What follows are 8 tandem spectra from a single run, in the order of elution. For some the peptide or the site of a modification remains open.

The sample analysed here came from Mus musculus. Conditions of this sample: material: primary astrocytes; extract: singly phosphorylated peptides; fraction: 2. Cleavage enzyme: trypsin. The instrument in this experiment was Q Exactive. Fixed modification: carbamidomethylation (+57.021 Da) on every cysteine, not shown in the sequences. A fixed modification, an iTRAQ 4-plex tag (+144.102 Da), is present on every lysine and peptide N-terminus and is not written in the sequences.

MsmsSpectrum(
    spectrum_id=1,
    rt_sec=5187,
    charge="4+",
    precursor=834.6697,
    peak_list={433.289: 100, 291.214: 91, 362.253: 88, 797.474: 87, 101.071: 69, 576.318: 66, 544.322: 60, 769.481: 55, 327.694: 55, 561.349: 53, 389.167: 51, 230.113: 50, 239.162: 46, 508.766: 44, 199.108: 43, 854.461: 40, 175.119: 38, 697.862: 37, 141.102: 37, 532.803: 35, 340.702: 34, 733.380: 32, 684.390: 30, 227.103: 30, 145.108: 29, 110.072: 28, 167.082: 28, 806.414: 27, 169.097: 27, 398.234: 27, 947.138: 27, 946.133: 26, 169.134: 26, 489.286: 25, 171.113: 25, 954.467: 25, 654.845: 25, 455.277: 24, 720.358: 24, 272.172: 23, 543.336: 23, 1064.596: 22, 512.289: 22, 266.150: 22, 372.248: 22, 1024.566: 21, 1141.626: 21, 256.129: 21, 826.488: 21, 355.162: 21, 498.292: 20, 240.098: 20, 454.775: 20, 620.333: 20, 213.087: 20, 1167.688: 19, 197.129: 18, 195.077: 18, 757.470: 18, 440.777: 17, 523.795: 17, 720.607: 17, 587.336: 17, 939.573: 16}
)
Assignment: ARPSQLPEQSSSAQQNGSVSDIS(+79.97)PVQAAK 95%
Modified residues: phosphorylation on S23
Order not shown by the fragments: A1-R2, P3-Q5, P7-E8, S10-Q14, Q15-S23, P24-V25
Matched peaks:
| m/z | ion |
|---|---|
| 101.07 | Imm-Q |
| 145.11 | whole tag |
| 291.21 | y1 |
| 355.16 | int PEQ |
| 362.25 | y2 |
| 372.25 | b2 |
| 389.17 | int SVSD |
| 433.29 | y3 |
| 512.29 | b8 2+ |
| 543.34 | y4-H2O |
| 544.32 | y4-NH3 |
| 561.35 | y4 |
| 576.32 | b9 2+ |
| 684.39 | b5 |
| 697.86 | b12-H2O 2+ |
| 733.38 | b13-H2O 2+ |
| 757.47 | y6 |
| 769.48 | a6 |
| 797.47 | b6 |
| 806.41 | b14 2+ |
| 826.49 | y7-H3PO4 |
| 939.57 | y8-H3PO4 |
| 1141.63 | y10-H3PO4 |

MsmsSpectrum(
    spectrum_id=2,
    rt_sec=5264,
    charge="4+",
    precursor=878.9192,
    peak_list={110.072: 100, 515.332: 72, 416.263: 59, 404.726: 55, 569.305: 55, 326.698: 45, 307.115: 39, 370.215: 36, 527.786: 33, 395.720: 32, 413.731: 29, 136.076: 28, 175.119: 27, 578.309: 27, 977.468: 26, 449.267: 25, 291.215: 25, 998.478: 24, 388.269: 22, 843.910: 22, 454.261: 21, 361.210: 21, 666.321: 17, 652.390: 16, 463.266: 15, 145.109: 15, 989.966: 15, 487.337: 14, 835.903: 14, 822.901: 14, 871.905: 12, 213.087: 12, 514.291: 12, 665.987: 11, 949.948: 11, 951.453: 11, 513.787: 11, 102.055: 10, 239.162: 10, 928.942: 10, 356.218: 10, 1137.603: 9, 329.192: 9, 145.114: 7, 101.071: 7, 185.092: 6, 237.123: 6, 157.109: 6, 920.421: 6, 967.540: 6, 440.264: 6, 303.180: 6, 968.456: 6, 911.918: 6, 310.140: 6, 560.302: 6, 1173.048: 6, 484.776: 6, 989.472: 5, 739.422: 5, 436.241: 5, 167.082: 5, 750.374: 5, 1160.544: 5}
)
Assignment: SALVHSSVETYTPPDTS(+79.97)SASEDEGSLRRPGR 30%; alternatively SALVHSSVETYTPPDTSS(+79.97)ASEDEGSLRRPGR 25%; alternatively SALVHSSVETYTPPDTSSAS(+79.97)EDEGSLRRPGR 20%; alternatively SALVHSSVETYTPPDT(+79.97)SSASEDEGSLRRPGR 20%
Matched peaks, taking the likeliest candidate:
| m/z | ion |
|---|---|
| 102.06 | Imm-E |
| 110.07 | Imm-H |
| 136.08 | Imm-Y |
| 145.11 | whole tag |
| 157.11 | y1-H2O |
| 175.12 | y1 |
| 185.09 | int PD-CO |
| 213.09 | int PD |
| 303.18 | b2 |
| 310.14 | int PPD |
| 326.70 | b5 2+ |
| 329.19 | y3 |
| 361.21 | b6-H2O 2+ |
| 370.22 | b6 2+ |
| 388.27 | a3 |
| 404.73 | b7-H2O 2+ |
| 413.73 | b7 2+ |
| 416.26 | b3 |
| 454.26 | b8-H2O 2+ |
| 463.27 | b8 2+ |
| 487.34 | a4 |
| 514.29 | y9 2+ |
| 515.33 | b4 |
| 527.79 | b9 2+ |
| 569.31 | b10-H2O 2+ |
| 578.31 | b10 2+ |
| 652.39 | b5 |
| 739.42 | b6 |
| 843.91 | y16-H3PO4 2+ |
| 998.48 | y19-H3PO4 2+ |
| 1137.60 | b10-H2O |

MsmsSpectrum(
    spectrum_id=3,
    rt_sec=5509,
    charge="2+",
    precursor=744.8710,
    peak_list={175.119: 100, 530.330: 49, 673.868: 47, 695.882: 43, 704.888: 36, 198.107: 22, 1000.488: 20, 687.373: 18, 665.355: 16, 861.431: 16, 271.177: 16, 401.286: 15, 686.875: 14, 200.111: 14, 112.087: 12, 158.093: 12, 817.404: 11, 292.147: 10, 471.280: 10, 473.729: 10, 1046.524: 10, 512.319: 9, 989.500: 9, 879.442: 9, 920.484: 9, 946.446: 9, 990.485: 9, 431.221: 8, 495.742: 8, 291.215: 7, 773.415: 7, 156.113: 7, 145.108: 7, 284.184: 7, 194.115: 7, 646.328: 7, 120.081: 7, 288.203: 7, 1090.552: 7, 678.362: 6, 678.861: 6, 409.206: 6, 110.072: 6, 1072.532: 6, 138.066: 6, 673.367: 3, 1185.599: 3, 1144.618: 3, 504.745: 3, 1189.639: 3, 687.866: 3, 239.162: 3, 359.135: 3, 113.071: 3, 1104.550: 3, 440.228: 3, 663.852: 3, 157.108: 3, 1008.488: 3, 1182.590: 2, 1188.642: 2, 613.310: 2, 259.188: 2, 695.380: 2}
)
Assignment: RTS(+79.97)FQDELIR 90%; alternatively RT(+79.97)SFQDELIR 5%
Modified residues: phosphorylation on S3
Order not shown by the fragments: R1-S3, Q5-D6
Matched peaks, taking the likeliest candidate:
| m/z | ion |
|---|---|
| 112.09 | Imm-R-NH3 |
| 120.08 | Imm-F |
| 145.11 | whole tag |
| 157.11 | y1-H2O |
| 158.09 | y1-NH3 |
| 175.12 | y1 |
| 271.18 | y2-NH3 |
| 288.20 | y2 |
| 401.29 | y3 |
| 431.22 | b6-H3PO4 2+ |
| 471.28 | b3-H3PO4 |
| 495.74 | b7-H3PO4 2+ |
| 512.32 | y4-H2O |
| 530.33 | y4 |
| 695.88 | precursor-H3PO4 2+ |
| 773.42 | y6 |
| 861.43 | b6-H3PO4 |
| 920.48 | y7 |
| 989.50 | y8-H3PO4 |
| 990.49 | b7-H3PO4 |
| 1090.55 | y9-H3PO4 |

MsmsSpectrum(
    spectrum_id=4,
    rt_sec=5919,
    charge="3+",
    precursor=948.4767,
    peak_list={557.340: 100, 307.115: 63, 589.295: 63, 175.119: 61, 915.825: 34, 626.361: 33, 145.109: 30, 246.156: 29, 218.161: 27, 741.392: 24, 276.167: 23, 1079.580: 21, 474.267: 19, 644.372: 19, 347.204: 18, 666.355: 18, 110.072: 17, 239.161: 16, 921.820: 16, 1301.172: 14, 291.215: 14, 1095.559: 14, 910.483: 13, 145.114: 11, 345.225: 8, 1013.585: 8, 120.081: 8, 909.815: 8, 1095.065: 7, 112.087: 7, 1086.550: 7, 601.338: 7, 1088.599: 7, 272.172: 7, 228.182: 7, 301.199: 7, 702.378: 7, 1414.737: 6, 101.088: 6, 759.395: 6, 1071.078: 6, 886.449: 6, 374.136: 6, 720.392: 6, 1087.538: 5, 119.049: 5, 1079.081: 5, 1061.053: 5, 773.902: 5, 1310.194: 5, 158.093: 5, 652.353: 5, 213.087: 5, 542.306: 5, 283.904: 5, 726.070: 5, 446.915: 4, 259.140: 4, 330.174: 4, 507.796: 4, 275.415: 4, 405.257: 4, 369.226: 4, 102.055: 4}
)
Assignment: TVEDLKNNESQWKDS(+79.97)PLATR 90%
Modified residues: phosphorylation on S15
Order not shown by the fragments: K6-E9, S10-Q11, W12-S15, P16-L17
Matched peaks:
| m/z | ion |
|---|---|
| 102.06 | Imm-E |
| 112.09 | Imm-R-NH3 |
| 145.11 | whole tag |
| 158.09 | y1-NH3 |
| 175.12 | y1 |
| 218.16 | a1 |
| 246.16 | b1 |
| 259.14 | y2-NH3 |
| 276.17 | y2 |
| 330.17 | y3-NH3 |
| 345.23 | b2 |
| 347.20 | y3 |
| 474.27 | b3 |
| 557.34 | y5 |
| 589.30 | b4 |
| 626.36 | y6-H3PO4 |
| 666.36 | b9 2+ |
| 702.38 | b5 |
| 741.39 | y7-H3PO4 |
| 773.90 | b11 2+ |
| 886.45 | y14-H3PO4 2+ |
| 915.83 | precursor-H3PO4 3+ |
| 1013.59 | y8-H3PO4 |
| 1079.08 | y16-H3PO4 2+ |
| 1095.07 | b15-H3PO4 2+ |
| 1095.56 | b15-H3PO4 2+ isotope |

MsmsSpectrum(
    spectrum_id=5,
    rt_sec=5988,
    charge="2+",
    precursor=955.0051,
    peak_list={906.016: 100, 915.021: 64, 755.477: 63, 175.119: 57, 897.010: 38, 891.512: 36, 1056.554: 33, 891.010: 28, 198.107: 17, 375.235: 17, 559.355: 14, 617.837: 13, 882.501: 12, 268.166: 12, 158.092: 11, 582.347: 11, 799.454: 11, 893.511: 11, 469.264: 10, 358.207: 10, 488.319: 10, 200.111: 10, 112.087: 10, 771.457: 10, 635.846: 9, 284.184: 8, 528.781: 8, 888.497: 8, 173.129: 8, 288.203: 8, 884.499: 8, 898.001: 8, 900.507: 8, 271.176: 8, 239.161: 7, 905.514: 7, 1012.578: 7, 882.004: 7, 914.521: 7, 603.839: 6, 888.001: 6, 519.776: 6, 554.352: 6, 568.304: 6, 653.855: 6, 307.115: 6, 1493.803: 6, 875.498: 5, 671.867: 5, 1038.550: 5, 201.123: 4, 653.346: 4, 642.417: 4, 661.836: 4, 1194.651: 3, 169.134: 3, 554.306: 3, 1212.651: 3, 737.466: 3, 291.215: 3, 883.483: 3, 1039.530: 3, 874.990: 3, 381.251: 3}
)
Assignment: RQGLAETSS(+79.97)PVAISLR 98%
Modified residues: phosphorylation on S9
Order not shown by the fragments: R1-E6, S8-S9, P10-V11
Matched peaks:
| m/z | ion |
|---|---|
| 112.09 | Imm-R-NH3 |
| 158.09 | y1-NH3 |
| 173.13 | int IS-CO |
| 175.12 | y1 |
| 201.12 | int IS |
| 268.17 | int PVA |
| 271.18 | y2-NH3 |
| 288.20 | y2 |
| 358.21 | y3-NH3 |
| 375.24 | y3 |
| 381.25 | int PVAI |
| 469.26 | b3-NH3 |
| 488.32 | y4 |
| 528.78 | b9-H3PO4 2+ |
| 559.36 | y5 |
| 582.35 | b4-NH3 |
| 737.47 | y7-H2O |
| 755.48 | y7 |
| 771.46 | a6 |
| 799.45 | b6 |
| 883.48 | b7-NH3 |
| 900.51 | b7 |
| 906.02 | precursor-H3PO4 2+ |
| 1012.58 | y10-H3PO4 |
| 1056.55 | b9-H3PO4 |
| 1212.65 | y12-H3PO4 |

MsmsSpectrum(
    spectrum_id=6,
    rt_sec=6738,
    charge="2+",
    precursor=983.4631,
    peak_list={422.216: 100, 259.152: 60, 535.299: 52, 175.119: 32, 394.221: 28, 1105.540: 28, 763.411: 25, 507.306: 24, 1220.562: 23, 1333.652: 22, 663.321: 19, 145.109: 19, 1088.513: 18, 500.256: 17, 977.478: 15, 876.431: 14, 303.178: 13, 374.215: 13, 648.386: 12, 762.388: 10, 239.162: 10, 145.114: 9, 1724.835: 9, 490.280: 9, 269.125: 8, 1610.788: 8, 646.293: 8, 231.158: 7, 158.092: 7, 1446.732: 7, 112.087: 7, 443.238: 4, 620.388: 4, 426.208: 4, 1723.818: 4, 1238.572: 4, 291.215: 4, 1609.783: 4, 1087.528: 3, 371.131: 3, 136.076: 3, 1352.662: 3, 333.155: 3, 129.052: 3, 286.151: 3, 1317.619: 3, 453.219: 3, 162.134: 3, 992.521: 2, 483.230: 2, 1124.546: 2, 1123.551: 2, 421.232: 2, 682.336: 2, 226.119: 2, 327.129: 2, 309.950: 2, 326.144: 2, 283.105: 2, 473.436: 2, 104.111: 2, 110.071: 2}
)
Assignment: NYILDQTNVYGS(+79.97)AQR 99%
Modified residues: phosphorylation on S12
Order not shown by the fragments: Q6-T7, N8-S12
Matched peaks:
| m/z | ion |
|---|---|
| 112.09 | Imm-R-NH3 |
| 136.08 | Imm-Y |
| 145.11 | whole tag |
| 158.09 | y1-NH3 |
| 175.12 | y1 |
| 231.16 | a1 |
| 259.15 | b1 |
| 286.15 | y2-NH3 |
| 303.18 | y2 |
| 374.22 | y3 |
| 394.22 | a2 |
| 422.22 | b2 |
| 443.24 | y4-H3PO4 |
| 500.26 | y5-H3PO4 |
| 507.31 | a3 |
| 535.30 | b3 |
| 620.39 | a4 |
| 648.39 | b4 |
| 663.32 | y6-H3PO4 |
| 762.39 | y7-H3PO4 |
| 763.41 | b5 |
| 876.43 | y8-H3PO4 |
| 977.48 | y9-H3PO4 |
| 992.52 | b7 |
| 1105.54 | y10-H3PO4 |
| 1220.56 | y11-H3PO4 |
| 1333.65 | y12-H3PO4 |
| 1446.73 | y13-H3PO4 |
| 1609.78 | y14-H3PO4 |

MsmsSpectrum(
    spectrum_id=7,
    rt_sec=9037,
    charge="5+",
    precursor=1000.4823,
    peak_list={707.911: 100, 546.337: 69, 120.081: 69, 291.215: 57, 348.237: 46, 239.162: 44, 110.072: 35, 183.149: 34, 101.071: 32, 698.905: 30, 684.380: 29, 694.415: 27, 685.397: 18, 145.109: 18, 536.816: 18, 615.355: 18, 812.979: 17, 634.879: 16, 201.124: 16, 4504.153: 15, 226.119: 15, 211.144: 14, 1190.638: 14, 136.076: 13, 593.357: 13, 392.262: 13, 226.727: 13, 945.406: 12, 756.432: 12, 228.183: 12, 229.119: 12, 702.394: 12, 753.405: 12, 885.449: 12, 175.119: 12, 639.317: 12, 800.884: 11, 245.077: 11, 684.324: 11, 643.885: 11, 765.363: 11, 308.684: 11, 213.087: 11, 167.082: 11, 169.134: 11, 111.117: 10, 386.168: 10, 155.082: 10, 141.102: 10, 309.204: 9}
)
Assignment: LLEKNEGITQPLPDS(+79.97)PKPM(+15.99)GTDQAIDALSSDFTCSS(+79.97)PTGK 50%; alternatively LLEKNEGITQPLPDSPKPM(+15.99)GTDQAIDALSS(+79.97)DFTCSS(+79.97)PTGK 10%; alternatively LLEKNEGITQPLPDSPKPM(+15.99)GTDQAIDALS(+79.97)SDFTCSS(+79.97)PTGK 10%; alternatively LLEKNEGITQPLPDSPKPM(+15.99)GTDQAIDALSSDFT(+79.97)CSS(+79.97)PTGK 5%
Matched peaks, taking the likeliest candidate:
| m/z | ion |
|---|---|
| 101.07 | Imm-Q |
| 120.08 | Imm-F |
| 145.11 | whole tag |
| 183.15 | int PL-CO |
| 201.12 | int LS |
| 211.14 | int PL |
| 213.09 | int PD |
| 226.12 | int QP |
| 229.12 | int ID |
| 291.22 | y1 |
| 348.24 | y2 |
| 536.82 | b7 2+ |
| 546.34 | y4 |
| 593.36 | b8 2+ |
| 615.36 | y5-H3PO4 |
| 634.88 | b9-H2O 2+ |
| 643.89 | b9 2+ |
| 698.91 | b10-H2O 2+ |
| 702.39 | y6-H3PO4 |
| 707.91 | b10 2+ |
| 756.43 | b11 2+ |
| 812.98 | b12 2+ |

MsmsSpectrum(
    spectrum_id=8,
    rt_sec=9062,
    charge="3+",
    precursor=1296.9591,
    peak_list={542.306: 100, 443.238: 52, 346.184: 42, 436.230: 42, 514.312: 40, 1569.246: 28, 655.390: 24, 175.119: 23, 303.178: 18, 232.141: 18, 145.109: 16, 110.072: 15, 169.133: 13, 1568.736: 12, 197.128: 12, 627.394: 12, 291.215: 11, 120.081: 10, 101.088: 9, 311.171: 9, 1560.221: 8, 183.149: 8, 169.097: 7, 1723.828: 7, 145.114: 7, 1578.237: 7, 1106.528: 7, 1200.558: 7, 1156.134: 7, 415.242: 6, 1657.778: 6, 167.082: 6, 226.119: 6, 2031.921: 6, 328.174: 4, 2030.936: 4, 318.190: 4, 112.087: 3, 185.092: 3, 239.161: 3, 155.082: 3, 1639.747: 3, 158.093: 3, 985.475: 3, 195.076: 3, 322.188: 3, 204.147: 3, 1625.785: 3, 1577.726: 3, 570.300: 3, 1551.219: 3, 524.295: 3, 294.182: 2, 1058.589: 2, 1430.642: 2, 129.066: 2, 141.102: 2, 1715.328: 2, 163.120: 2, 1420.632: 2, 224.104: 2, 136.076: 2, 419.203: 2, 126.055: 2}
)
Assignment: SNPVIPISSSNHSARS(+79.97)PFEGAVTESQSLFSDNFR 35%; alternatively SNPVIPIS(+79.97)SSNHSARSPFEGAVTESQSLFSDNFR 20%; alternatively SNPVIPISS(+79.97)SNHSARSPFEGAVTESQSLFSDNFR 10%; alternatively SNPVIPISSS(+79.97)NHSARSPFEGAVTESQSLFSDNFR 10%
Matched peaks, taking the likeliest candidate:
| m/z | ion |
|---|---|
| 110.07 | Imm-H |
| 112.09 | Imm-R-NH3 |
| 120.08 | Imm-F |
| 129.07 | int GA |
| 145.11 | whole tag |
| 158.09 | y1-NH3 |
| 169.13 | int PV-CO |
| 175.12 | y1 |
| 197.13 | int PV |
| 204.15 | a1 |
| 232.14 | b1 |
| 311.17 | int NPV |
| 318.19 | a2 |
| 322.19 | y2 |
| 328.17 | b2-H2O |
| 346.18 | b2 |
| 415.24 | a3 |
| 419.20 | y3-NH3 |
| 436.23 | y3 |
| 443.24 | b3 |
| 514.31 | a4 |
| 524.30 | b4-H2O |
| 542.31 | b4 |
| 627.39 | a5 |
| 655.39 | b5 |
| 985.48 | y8 |
| 1200.56 | y10 |
| 1568.74 | y29-H3PO4 2+ |
| 1569.25 | y29-H3PO4 2+ isotope |
| 1657.78 | y15 |
| 2030.94 | y18 |